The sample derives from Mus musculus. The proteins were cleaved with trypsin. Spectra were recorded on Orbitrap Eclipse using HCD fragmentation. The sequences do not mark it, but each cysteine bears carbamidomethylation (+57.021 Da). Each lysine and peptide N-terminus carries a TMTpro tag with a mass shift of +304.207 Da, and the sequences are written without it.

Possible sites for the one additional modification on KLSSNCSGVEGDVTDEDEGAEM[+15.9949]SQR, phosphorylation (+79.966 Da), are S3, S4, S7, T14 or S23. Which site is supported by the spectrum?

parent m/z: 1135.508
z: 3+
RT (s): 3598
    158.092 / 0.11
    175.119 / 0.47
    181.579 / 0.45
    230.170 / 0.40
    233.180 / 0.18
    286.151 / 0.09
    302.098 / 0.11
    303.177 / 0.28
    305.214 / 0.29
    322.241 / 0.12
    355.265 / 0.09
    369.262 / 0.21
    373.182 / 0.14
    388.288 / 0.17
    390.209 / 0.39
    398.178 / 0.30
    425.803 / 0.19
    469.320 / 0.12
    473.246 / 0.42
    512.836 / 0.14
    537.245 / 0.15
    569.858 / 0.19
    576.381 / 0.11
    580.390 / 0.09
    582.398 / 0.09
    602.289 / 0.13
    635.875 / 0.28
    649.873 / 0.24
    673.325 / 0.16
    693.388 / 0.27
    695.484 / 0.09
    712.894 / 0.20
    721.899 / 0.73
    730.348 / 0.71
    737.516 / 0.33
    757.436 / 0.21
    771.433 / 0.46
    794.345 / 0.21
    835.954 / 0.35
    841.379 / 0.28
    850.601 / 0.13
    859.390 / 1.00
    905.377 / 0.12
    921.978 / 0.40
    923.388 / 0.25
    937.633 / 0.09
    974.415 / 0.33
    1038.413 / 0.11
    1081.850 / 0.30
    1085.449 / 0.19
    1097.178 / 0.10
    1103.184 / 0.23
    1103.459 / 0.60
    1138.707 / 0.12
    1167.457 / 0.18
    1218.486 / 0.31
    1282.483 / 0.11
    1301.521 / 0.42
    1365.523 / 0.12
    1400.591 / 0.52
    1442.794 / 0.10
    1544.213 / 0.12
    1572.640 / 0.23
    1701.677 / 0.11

The site is T14: KLSSNCSGVEGDVT[+79.9663]DEDEGAEM[+15.9949]SQR. Agreement with b8(2+) at 721.899, b9(2+) at 771.433 and b12(2+) at 921.978 is found for T14 but not for S7. With the modification on T14 there is a fit to y3 at 390.209, y7 at 794.345 and y8 at 923.388; with it on S23 there is not. Putting the modification on T14 matches b8(2+) at 721.899, b9(2+) at 771.433 and b12(2+) at 921.978; putting it on S4 does not.

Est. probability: 99%
Peak annotations: y1-17 (158.092), y1 (175.119), y2-17 (286.151), int. EGD (302.098), y2 (303.177), cleaved tag (305.214), b1(2+) (369.262), y3-17 (373.182), y3 (390.209), b2(2+) (425.803), b3(2+) (469.320), y4-64 (473.246), b4(2+) (512.836), y4 (537.245), b5(2+) (569.858), y5-64 (602.289), b6(2+) (649.873), y6-64 (673.325), b7(2+) (693.388), b8-18(2+) (712.894), b8(2+) (721.899), y7-64 (730.348), b1 (737.516), b9(2+) (771.433), y7 (794.345), b10(2+) (835.954), b2 (850.601), y8-64 (859.390), y8-18 (905.377), b12(2+) (921.978), y8 (923.388), b3 (937.633), y9-64 (974.415), y9 (1038.413), y10-64 (1103.459), b5 (1138.707), y10 (1167.457), y11-64 (1218.486), y11 (1282.483), y12-98 (1365.523), b8 (1442.794)